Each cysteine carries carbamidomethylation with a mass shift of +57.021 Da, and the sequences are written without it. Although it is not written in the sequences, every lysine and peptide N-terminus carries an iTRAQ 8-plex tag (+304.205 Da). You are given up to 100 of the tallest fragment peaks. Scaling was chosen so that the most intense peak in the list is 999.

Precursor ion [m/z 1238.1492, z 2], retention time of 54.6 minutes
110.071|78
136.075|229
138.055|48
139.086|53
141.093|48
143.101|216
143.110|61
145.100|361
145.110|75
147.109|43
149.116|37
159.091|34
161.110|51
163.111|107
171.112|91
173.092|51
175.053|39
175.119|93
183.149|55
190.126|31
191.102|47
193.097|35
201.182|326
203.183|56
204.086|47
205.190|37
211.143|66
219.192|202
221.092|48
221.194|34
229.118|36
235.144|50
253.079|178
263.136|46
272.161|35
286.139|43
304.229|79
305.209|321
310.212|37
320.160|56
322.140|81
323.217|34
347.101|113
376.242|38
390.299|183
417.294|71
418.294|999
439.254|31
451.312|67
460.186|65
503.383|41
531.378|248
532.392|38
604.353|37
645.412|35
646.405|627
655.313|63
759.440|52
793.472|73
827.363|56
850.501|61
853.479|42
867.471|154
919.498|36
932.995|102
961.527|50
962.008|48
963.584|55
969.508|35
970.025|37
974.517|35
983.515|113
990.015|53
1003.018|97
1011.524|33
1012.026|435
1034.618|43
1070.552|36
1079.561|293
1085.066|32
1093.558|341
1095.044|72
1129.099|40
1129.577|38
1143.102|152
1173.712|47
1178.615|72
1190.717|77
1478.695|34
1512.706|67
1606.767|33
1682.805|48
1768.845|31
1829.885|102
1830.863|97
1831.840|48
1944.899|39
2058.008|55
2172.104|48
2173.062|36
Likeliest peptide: ILDFGLARPTESEMTGYVAT (confidence 0.99)
Modified residues: only the fixed ones
Formula: C103[13C]7H175N26[15N]O35S
Calculated mass: 2474.2670 Da
Intensity explained: 53%
Backbone bonds with an ion: 16 of 19
Neutral mass: 2474.284 Da
Specificity: one end was not made by the enzyme
Order not fixed by the main ion series: P9-E11, S12-E13
Assigned peaks: 136.08 [immonium Y] | 171.11 [internal-GL] | 173.09 [y2-H2O] | 191.10 [y2] | 193.10 [internal-GY-CO] | 221.09 [internal-GY] | 229.12 [internal-LD] | 235.14 [internal-YV-CO] | 263.14 [internal-YV] | 272.16 [y3-H2O] | 320.16 [internal-GYV] | 322.14 [internal-TGY] | 390.30 [a1] | 418.29 [b1] | 503.38 [a2] | 531.38 [b2] | 646.41 [b3] | 759.44 [b11^2+] | 793.47 [b4] | 850.50 [b5] | 867.47 [b13^2+] | 933.00 [b14^2+] | 963.58 [b6] | 974.52 [b15-H2O^2+] | 983.52 [b15^2+] | 1003.02 [b16-H2O^2+] | 1012.03 [b16^2+] | 1034.62 [b7] | 1085.07 [b17-NH3^2+] | 1093.56 [b17^2+] | 1143.10 [b18^2+] | 1173.71 [b8-NH3] | 1178.62 [b19^2+] | 1190.72 [b8] | 1512.71 [y14] | 1682.81 [y16] | 1829.89 [y17] | 1944.90 [y18] | 2058.01 [y19]

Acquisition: The biological source of the sample is Penaeus vannamei. Sample details: material: hepatopancreas; treatment: white spot syndrome virus infection; time: 12 h post infection. The proteins underwent trypsin digestion. Mass spectrometer used: Q Exactive HF.